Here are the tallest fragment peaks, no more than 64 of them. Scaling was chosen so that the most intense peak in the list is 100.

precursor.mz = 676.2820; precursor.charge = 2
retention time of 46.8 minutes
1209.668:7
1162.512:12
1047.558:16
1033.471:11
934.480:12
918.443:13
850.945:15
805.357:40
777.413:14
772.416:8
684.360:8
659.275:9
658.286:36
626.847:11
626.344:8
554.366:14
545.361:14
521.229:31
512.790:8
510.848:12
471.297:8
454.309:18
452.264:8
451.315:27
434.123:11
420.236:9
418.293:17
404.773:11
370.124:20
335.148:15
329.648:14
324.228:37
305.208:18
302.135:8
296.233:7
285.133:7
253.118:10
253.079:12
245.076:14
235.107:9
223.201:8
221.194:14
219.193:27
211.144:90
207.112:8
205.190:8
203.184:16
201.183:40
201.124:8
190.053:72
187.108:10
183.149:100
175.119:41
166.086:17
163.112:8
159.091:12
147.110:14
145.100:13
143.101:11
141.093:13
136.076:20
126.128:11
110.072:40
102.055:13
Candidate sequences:
1. [Acetyl]-M[Oxidation]EDIFHWC[Carbamidomethyl]R | secure
PTMs: acetylation on the N-terminus, oxidation on M1 and carbamidomethylation on C8 | Chemical formula: C59H82N16O17S2 | Protein match: Integrin-linked protein kinase (C7M84_000686, A0A3R7PXY3) | Protein positions: 1-9 | Organism: Penaeus vannamei | Precursor neutral mass: 1350.549 Da
Identified fragments: 190.053 -> b1, 175.119 -> y1, 110.072 -> Imm-H, 805.357 -> y5, 658.286 -> y4, 521.229 -> y3, 370.124 -> b3-CH4SO, 335.148 -> y2, 329.648 -> y4(2+), 102.055 -> Imm-E, 918.443 -> y6, 1162.512 -> y8, 159.091 -> Imm-W, 434.123 -> b3, 1033.471 -> y7

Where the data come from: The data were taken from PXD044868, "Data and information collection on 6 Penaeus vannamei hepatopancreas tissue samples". Species: Penaeus vannamei. The sample: material: hepatopancreas; treatment: white spot syndrome virus infection; time: 12 h post infection. The proteins underwent trypsin digestion. Source instrument: Q Exactive HF.